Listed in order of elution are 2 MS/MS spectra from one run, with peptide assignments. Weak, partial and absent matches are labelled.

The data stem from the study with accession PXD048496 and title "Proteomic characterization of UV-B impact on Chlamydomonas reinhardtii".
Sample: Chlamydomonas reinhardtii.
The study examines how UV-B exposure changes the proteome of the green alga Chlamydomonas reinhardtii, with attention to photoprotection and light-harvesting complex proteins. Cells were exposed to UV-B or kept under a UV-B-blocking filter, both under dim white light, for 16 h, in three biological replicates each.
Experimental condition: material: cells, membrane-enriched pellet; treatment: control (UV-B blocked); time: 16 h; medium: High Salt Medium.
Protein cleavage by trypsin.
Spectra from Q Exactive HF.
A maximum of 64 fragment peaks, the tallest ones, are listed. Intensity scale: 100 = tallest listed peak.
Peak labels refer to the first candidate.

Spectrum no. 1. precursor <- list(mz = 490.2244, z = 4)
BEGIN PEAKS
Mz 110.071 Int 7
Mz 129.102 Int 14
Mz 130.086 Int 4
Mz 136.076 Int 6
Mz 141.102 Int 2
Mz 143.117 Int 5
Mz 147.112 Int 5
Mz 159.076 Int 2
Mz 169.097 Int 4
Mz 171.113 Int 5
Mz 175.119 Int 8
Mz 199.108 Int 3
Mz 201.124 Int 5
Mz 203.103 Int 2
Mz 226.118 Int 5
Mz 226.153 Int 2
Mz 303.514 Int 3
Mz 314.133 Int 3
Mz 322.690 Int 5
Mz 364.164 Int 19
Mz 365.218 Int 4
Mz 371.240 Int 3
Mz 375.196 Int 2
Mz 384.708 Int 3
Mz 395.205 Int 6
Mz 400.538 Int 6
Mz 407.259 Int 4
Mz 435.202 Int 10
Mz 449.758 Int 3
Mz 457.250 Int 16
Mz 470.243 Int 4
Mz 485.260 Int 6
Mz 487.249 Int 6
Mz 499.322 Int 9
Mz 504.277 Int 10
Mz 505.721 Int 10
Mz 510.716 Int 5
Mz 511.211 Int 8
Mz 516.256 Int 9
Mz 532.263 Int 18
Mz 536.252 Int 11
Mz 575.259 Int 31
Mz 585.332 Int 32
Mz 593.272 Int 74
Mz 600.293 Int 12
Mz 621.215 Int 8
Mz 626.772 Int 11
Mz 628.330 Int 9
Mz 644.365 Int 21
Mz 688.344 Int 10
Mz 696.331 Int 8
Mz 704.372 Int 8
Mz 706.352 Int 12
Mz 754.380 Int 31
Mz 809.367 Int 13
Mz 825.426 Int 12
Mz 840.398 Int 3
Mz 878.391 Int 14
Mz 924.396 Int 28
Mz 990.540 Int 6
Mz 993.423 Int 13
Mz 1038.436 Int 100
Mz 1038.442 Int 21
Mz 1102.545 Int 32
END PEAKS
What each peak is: 147.11: y1, 364.16: y3, 435.20: y4, 536.25: y5, 593.27: y6, 706.35: y7, 575.26: y11++, 159.08: b2, 395.21: b4, 532.26: b5, 809.37: b8, 924.40: b9, 1038.44: b10, 626.77: b12++, 129.10: y1-H2O, 130.09: y1-NH3, 688.34: y7-H2O, 510.72: b10-H2O++, 511.21: b10-NH3++, 143.12: internal LG-CO, 171.11: internal LG, 110.07: immonium H, 136.08: immonium Y
Suggested sequence: TGVHHYGGN[Deamidated]NVDLGTAC[Carbamidomethyl]GK (medium) or TGVHHYGGNN[Deamidated]VDLGTAC[Carbamidomethyl]GK (very low)
Protein match: Ribosomal protein eL8/eL30/eS12/Gadd45 domain-containing protein (CHLRE_10g420750v5, A8ICT1); Residues: 70-88; Organism: Chlamydomonas reinhardtii

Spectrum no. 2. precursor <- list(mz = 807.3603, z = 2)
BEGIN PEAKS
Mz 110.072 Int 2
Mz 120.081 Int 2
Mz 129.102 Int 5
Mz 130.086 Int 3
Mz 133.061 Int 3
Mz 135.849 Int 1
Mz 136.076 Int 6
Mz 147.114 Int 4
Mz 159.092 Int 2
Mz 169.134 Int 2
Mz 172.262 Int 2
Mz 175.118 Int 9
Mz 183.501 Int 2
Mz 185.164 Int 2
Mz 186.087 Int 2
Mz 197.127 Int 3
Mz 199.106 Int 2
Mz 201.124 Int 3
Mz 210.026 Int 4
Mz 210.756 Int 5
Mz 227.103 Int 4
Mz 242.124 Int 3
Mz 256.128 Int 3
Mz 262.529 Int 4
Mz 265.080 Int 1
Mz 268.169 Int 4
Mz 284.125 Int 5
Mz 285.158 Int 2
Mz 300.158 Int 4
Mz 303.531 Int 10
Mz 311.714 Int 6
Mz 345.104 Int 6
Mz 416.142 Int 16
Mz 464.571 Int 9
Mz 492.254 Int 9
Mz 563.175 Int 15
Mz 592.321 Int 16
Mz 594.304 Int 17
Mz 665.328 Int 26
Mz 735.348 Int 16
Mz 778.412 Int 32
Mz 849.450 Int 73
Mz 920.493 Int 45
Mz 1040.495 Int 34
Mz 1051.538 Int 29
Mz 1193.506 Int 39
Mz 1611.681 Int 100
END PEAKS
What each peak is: 175.12: y1, 594.30: y6, 665.33: y7, 778.41: y8, 849.45: y9, 920.49: y10, 1051.54: y11, 345.10: b3, 416.14: b4, 563.18: b5, 186.09: internal NA, 136.08: immonium Y
Suggested sequence: [Formyl]-SDNAM[Oxidation]MAALAAAGYGR (fairly high)
PTMs: formylation on the N-terminus and oxidation on M5; Protein match: 5-methyltetrahydropteroyltriglutamate--homocysteine S-methyltransferase (CHLRE_03g180750v5, A8JH37); Residues: 688-703; Organism: Chlamydomonas reinhardtii